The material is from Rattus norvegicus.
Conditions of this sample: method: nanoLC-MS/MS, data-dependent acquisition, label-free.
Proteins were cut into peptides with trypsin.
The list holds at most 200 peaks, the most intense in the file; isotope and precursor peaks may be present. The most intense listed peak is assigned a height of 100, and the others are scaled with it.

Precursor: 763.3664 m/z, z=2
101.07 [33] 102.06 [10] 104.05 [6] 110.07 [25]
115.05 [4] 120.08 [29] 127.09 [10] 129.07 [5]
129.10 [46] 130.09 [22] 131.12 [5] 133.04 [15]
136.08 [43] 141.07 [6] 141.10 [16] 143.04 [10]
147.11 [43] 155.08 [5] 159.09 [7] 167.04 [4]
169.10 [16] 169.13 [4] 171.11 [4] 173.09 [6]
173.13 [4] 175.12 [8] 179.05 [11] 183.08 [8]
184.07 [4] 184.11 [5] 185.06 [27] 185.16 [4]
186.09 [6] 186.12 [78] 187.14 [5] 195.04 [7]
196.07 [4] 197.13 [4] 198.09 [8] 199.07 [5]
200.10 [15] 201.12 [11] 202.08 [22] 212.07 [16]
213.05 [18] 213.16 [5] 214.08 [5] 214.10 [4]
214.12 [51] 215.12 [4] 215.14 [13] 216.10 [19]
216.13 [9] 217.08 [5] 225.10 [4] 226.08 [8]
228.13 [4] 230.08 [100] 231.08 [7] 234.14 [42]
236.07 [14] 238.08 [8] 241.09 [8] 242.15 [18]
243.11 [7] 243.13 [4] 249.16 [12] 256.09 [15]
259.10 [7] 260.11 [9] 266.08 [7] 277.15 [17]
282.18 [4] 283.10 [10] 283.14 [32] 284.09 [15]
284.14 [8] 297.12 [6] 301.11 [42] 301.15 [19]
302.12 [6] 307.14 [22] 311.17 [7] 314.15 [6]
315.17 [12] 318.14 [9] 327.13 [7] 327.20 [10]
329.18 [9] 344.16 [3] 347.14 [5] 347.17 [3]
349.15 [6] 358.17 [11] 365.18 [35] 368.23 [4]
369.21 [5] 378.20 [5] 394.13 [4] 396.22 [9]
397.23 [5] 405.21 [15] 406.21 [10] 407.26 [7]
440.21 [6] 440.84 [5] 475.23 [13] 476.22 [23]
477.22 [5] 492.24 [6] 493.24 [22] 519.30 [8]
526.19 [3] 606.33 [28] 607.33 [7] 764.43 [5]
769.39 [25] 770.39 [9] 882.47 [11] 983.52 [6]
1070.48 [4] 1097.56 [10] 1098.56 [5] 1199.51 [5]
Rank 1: DNAQNTLYLQMSK (0.99)
PTMs: none; Precursor mass error: -3.9 ppm; Bond coverage: 11 of 12; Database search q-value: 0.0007; Residues the ladder does not order: D1-N2
Assigned peaks:
mz,ion
147.11,y1
234.14,y2
365.18,y3
493.24,y4
606.33,y5
769.39,y6
882.47,y7
983.52,y8
1097.56,y9
230.08,b2
301.11,b3
129.10,y1-H2O
130.09,y1-NH3
216.13,y2-H2O
347.17,y3-H2O
475.23,y4-H2O
476.22,y4-NH3
212.07,b2-H2O
213.05,b2-NH3
283.10,b3-H2O
284.09,b3-NH3
526.19,b5-NH3
202.08,a2
311.17,int NTL-H2O
314.15,int NAQ
329.18,int NTL
344.16,int QNT
347.14,int QMS
378.20,int TLY
405.21,int YLQ
492.24,int NTLY
101.07,Q immonium
104.05,M immonium
136.08,Y immonium
231.08,b2 isotope
302.12,b3 isotope
477.22,y4-NH3 isotope
607.33,y5 isotope
770.39,y6 isotope
1098.56,y9 isotope